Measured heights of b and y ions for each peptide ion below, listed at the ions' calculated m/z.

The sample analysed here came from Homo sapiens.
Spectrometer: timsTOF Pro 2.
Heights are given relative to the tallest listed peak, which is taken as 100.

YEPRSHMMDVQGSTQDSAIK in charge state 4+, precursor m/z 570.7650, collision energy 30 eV
533.293 45 "y5"; 574.237 53 "b9^2";
623.771 75 "b10^2"; 661.352 64 "y6";
687.800 70 "b11^2"; 762.399 100 "y7";
770.358 62 "b6"; 1246.534 35 "b10"

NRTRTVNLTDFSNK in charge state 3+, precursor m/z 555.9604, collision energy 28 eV
261.156 20 "y2"; 412.711 32 "y7^2";
421.733 45 "b7^2"; 495.256 7 "y4";
586.313 100 "b10^2"; 610.283 17 "y5";
659.847 67 "b11^2"; 703.363 33 "b12^2";
711.331 20 "y6"; 760.384 21 "b13^2";
824.415 21 "y7"; 938.458 14 "y8"

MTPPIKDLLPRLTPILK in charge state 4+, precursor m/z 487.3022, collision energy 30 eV
260.197 100 "y2"; 469.313 82 "y8^2";
470.334 36 "y4"; 525.855 72 "y9^2";
582.397 48 "y10^2"; 639.911 66 "y11^2";
703.958 68 "y12^2"; 760.500 17 "y13^2";
809.027 92 "y14^2"; 937.619 41 "y8";
1050.703 35 "y9"; 1163.787 21 "y10";
1278.814 41 "y11"; 1406.909 46 "y12"

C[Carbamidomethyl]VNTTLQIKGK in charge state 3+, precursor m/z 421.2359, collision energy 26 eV
332.229 54 "y3"; 374.149 62 "b3";
394.255 63 "y7^2"; 444.779 100 "y8^2";
445.313 6 "y4"; 501.801 88 "y9^2";
573.372 43 "y5"; 576.245 48 "b5";
686.456 58 "y6"; 787.504 40 "y7";
888.551 53 "y8"; 1002.594 41 "y9"

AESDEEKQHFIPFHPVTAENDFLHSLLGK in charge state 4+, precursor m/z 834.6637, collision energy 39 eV
317.218 51 "y3"; 384.242 69 "y7^2";
517.334 51 "y5"; 527.725 68 "b9^2";
572.311 81 "y10^2"; 601.260 100 "b10^2";
654.393 37 "y6"; 657.802 61 "b11^2";
661.231 45 "b6"; 779.862 46 "b13^2";
820.936 70 "y15^2"; 848.392 69 "b14^2";
889.465 61 "y16^2"; 914.546 37 "y8";
917.385 63 "b8"; 1011.526 52 "y18^2";
1029.573 46 "y9"; 1068.068 62 "y19^2";
1097.016 28 "b19^2"; 1141.602 49 "y20^2";
1143.616 5 "y10"; 1201.512 32 "b10";
1210.131 57 "y21^2"; 1211.551 56 "b21^2";
1272.658 46 "y11"; 1274.161 41 "y22^2";
1285.085 43 "b22^2"; 1314.596 39 "b11";
1341.627 37 "b23^2"; 1343.695 5 "y12";
1444.743 46 "y13"

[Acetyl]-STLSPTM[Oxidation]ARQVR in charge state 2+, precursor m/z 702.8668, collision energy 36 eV
231.098 44 "b2"; 344.182 54 "b3";
431.214 100 "b4"; 528.266 54 "b5";
847.387 31 "b8"; 877.467 19 "y7";
974.520 71 "y8"; 1003.488 78 "b9";
1061.552 51 "y9"; 1174.636 26 "y10";
1275.684 23 "y11"

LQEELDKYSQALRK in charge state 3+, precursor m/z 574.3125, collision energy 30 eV
242.150 46 "b2"; 303.214 28 "y2";
371.193 41 "b3"; 416.298 33 "y3";
433.248 66 "y7^2"; 487.335 21 "y4";
497.296 61 "y8^2"; 500.235 40 "b4";
553.772 26 "b9^2"; 554.809 49 "y9^2";
611.351 40 "y10^2"; 613.319 28 "b5";
615.394 31 "y5"; 675.872 20 "y11^2";
702.426 54 "y6"; 728.346 38 "b6";
740.394 100 "y12^2"; 787.912 43 "b13^2";
804.423 44 "y13^2"; 865.489 21 "y7";
1019.504 27 "b8"

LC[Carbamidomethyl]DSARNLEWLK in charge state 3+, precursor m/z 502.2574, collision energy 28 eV
260.197 37 "y2"; 274.122 60 "b2";
389.149 65 "b3"; 446.276 44 "y3";
465.727 75 "b8^2"; 476.181 38 "b4";
479.777 63 "y7^2"; 515.296 40 "y8^2";
558.812 58 "y9^2"; 575.319 37 "y4";
616.325 72 "y10^2"; 623.288 19 "b10^2";
688.403 13 "y5"; 696.340 100 "y11^2";
817.362 27 "b7"; 1059.489 67 "b9";
1231.643 26 "y10"; 1245.568 34 "b10"